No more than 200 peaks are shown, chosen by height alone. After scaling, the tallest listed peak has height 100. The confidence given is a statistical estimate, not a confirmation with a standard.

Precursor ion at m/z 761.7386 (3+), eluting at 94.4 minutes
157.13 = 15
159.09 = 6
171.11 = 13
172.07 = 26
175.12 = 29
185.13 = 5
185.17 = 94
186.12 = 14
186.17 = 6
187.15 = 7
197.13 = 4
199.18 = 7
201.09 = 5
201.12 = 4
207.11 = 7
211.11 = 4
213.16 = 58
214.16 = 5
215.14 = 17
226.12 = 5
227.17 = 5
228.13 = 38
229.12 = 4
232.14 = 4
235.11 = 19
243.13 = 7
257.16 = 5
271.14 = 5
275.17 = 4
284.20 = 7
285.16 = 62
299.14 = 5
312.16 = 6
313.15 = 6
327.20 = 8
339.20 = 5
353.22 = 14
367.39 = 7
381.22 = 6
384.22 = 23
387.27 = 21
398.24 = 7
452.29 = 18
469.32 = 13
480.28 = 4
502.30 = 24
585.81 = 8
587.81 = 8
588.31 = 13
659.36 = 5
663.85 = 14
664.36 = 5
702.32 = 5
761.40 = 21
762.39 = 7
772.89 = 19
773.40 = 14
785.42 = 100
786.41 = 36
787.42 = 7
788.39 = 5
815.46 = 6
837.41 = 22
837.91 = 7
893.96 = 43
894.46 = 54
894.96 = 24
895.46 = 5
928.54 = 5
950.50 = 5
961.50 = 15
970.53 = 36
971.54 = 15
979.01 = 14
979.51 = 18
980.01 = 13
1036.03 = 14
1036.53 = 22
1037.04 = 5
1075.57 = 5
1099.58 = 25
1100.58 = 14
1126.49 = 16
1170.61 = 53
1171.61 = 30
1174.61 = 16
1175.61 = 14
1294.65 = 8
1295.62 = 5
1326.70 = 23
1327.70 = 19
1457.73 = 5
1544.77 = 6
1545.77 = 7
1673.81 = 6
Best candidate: VLNGILESMGVAEGKPADDVLR
Match probability: 99%
Other possibilities: -
Modifications: none
Molecular formula: C98H167N27O33S
Precursor error: -0.0 ppm
Share of listed intensity explained: 78%
Backbone bonds with an ion: 15 of 21
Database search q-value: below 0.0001
Protein's organism: Paracoccus denitrificans
Order not shown by the fragments: V1-L2, G10-V11, G14-K15, P16-D18, V20-L21
Assigned peaks:
y1: 175.12
y3: 387.27
y4: 502.30
y7: 785.42
y9: 970.53
y10: 1099.58
y11: 1170.61
y11++: 585.81
y13: 1326.70
y13++: 663.85
y14: 1457.73
y15: 1544.77
y15++: 772.89
y16: 1673.81
y16++: 837.41
y17++: 893.96
y18++: 950.50
y19++: 979.01
y20++: 1036.03
b2: 213.16
b3: 327.20
b4: 384.22
b5-NH3: 480.28
a2: 185.17
internal GI: 171.11
internal NG: 172.07
internal GK: 186.12
internal IL-CO: 199.18
internal AE: 201.09
internal LE-CO: 215.14
internal IL: 227.17
internal LN: 228.13
internal LE: 243.13
internal GIL: 284.20
internal LNG: 285.16
internal LNGI: 398.24
a2 isotope: 186.17
b2 isotope: 214.16
y13++ isotope: 664.36
y15++ isotope: 773.40
y7 isotope: 786.41
y7 2nd isotope: 787.42
y16++ isotope: 837.91
y17++ isotope: 894.46
y17++ 2nd isotope: 894.96
y17++ 3rd isotope: 895.46
y9 isotope: 971.54
y19++ isotope: 979.51
y19++ 2nd isotope: 980.01
y20++ isotope: 1036.53
y20++ 2nd isotope: 1037.04
y10 isotope: 1100.58
y11 isotope: 1171.61
y13 isotope: 1327.70
y15 isotope: 1545.77

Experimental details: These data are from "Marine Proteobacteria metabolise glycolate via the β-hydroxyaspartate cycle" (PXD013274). Source species: Paracoccus denitrificans PD1222. The sample: strain: PD1222; material: cells; time: mid-exponential phase; extract: SDS lysate, tryptic peptides (SP3). The protease used was trypsin. For these measurements the instrument was Q Exactive.